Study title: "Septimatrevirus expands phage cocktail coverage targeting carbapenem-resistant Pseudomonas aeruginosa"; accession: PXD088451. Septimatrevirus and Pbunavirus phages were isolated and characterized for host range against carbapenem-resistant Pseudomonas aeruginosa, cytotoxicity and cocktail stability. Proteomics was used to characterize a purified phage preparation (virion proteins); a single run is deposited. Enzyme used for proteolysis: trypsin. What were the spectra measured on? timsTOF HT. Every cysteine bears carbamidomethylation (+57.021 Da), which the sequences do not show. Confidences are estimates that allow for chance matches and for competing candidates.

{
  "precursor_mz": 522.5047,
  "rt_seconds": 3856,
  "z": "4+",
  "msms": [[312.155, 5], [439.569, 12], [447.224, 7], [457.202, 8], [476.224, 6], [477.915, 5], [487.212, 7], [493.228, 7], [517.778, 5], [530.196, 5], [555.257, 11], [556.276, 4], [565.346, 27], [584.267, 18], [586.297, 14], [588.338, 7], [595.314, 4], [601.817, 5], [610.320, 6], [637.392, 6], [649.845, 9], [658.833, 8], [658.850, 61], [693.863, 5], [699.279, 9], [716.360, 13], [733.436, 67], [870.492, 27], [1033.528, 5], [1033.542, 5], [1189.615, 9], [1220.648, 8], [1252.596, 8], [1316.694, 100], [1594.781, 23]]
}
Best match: ELSYYDPWYHPAPALHK
Chance of being right: 99%
Mods: none; Elemental formula: C101H135N23O26; Calculated monoisotopic mass: 2085.9949 Da; Precursor error: -2.5 ppm; Matched intensity: 71%; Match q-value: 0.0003; Residues the ladder does not order: E1-Y4, P11-A12, P13-K17
Interpreted peaks: [(312.155, "b3-H2O+"), (439.569, "y11+++"), (477.915, "y12+++"), (487.212, "int(WYH)"), (493.228, "b4+"), (565.346, "y5+"), (601.817, "y10-NH3++"), (610.320, "y10++"), (658.850, "y11++"), (716.360, "y12++"), (733.436, "y7+"), (870.492, "y8+"), (1033.542, "y9+"), (1316.694, "y11+"), (1594.781, "y13+")]